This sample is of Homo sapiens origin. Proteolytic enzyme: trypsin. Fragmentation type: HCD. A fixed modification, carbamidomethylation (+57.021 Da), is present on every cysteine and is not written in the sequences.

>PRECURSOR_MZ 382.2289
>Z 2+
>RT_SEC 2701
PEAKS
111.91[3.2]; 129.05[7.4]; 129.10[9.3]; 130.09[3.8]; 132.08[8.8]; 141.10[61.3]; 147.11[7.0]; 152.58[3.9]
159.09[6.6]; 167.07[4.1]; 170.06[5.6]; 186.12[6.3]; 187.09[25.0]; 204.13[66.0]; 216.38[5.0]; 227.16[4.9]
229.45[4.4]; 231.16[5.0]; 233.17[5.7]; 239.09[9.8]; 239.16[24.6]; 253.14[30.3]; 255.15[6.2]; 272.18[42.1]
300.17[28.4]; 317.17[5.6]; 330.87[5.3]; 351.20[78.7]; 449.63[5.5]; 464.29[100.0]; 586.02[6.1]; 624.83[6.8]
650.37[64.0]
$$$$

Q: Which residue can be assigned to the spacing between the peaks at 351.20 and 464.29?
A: With a residue mass of 113.08, leucine or isoleucine (L/I) matches the gap of 113.09.

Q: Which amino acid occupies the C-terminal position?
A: Lysine, symbol K.

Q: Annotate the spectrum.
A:
mz,ion
129.10,y1-H2O
130.09,y1-NH3
147.11,y1
159.09,imm W
186.12,y2-H2O
204.13,y2
272.18,a2
300.17,b2
317.17,y5-NH3++
351.20,y3
464.29,y4
650.37,y5

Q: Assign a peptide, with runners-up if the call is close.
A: LWLFGK
Probability: 0.99

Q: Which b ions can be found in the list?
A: b2.

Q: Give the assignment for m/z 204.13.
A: At m/z 204.13: y2, corresponding to the last 2 residues (GK), charge 1+.

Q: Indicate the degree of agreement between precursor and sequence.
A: Calc. m/z 382.2287, error +0.5 ppm.